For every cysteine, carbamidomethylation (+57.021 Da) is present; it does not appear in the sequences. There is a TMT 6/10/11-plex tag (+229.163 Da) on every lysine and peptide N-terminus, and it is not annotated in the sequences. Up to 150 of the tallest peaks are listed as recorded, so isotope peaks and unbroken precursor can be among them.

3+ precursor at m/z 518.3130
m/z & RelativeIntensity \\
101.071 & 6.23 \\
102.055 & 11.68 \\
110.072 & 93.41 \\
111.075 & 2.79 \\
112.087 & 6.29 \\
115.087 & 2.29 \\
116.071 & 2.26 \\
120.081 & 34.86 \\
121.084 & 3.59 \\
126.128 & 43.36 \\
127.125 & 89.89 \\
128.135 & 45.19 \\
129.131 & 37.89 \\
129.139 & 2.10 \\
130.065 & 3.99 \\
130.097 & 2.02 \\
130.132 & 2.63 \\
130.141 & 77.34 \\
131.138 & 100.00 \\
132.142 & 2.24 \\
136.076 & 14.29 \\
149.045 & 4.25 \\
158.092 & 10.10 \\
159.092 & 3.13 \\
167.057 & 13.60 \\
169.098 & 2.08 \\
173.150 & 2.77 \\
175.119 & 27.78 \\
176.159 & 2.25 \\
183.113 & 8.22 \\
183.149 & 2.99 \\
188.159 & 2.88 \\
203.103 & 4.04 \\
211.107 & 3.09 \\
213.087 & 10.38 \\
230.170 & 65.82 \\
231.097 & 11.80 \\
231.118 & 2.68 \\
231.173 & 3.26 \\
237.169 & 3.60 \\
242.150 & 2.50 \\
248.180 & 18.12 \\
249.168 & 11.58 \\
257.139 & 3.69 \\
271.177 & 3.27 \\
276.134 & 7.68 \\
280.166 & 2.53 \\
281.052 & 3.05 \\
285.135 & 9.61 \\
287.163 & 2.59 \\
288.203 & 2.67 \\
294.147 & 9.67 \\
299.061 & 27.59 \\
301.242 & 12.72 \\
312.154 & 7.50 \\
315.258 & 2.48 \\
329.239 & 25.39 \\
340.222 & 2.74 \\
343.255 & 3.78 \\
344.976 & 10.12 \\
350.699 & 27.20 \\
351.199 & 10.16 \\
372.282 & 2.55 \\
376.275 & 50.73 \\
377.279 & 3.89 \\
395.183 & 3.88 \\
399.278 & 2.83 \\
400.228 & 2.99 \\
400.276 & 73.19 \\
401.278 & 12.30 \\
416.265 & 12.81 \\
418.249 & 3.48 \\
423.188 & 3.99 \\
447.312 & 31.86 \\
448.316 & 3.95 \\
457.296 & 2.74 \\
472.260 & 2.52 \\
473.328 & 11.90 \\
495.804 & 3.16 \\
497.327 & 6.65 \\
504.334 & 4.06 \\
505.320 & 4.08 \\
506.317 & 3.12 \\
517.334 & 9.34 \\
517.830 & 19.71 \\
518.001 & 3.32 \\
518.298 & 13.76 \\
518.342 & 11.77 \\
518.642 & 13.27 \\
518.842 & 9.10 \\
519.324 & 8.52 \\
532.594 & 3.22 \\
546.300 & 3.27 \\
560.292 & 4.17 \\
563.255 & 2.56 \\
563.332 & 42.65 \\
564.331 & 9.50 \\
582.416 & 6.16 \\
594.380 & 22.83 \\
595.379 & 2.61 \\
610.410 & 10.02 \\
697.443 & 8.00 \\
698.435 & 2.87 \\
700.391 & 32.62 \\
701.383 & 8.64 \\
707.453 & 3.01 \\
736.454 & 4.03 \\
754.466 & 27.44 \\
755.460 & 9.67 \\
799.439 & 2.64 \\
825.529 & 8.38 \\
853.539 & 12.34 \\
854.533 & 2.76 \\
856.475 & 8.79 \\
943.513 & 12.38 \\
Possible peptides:
  VAPLSGVHFQLR	0.99
Mods: only the fixed ones | Molecular formula: C69[13C]4H118N19[15N]O17 | Calculated monoisotopic mass: 1551.9088 Da | Error: +5.4 ppm | Explained intensity: 68% | Cleavages seen: 11 of 11 | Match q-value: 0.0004 | Protein: Ig-like domain-containing protein (A1BG, A0ABI8APP3) | Termini: one end was not made by the enzyme | Order not fixed by the main ion series: none
Interpreted peaks: 131.138 reporter ion; 110.072 H immonium; 127.125 reporter ion; 130.141 reporter ion; 400.276 b2; 230.170 whole tag; 128.135 reporter ion; 126.128 reporter ion; 563.332 y4; 129.131 reporter ion; 120.081 F immonium; 700.391 y5; 175.119 y1; 754.466 b6; 350.699 y5++; 329.239 b1; 416.265 y3; 301.242 a1; 943.513 y8; 853.539 b7; 401.278 b2 M+1; 351.199 y5++ M+1; 158.092 y1-NH3; 610.410 b4; 285.135 HF internal; 564.331 y4 M+1; 856.475 y7; 697.443 b5; 276.134 FQ internal; 497.327 b3; 112.087 R-NH3 immonium; 101.071 Q immonium; 582.416 a4; 736.454 b6-H2O; 257.139 HF-CO internal; 121.084 F immonium M+1; 271.177 y2-NH3; 546.300 y4-NH3; 231.173 whole tag M+1; 495.804 b8++; 400.228 y6++; 111.075 H immonium M+1; 288.203 y2; 130.132 reporter ion; 372.282 a2; 472.260 y8++; 242.150 QL internal; 132.142 reporter ion M+1; 129.139 reporter ion; 169.098 AP internal

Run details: Source species: Felis catus. Sample details: material: serum. Protease: trypsin. Tandem mass spectra were obtained on Q Exactive.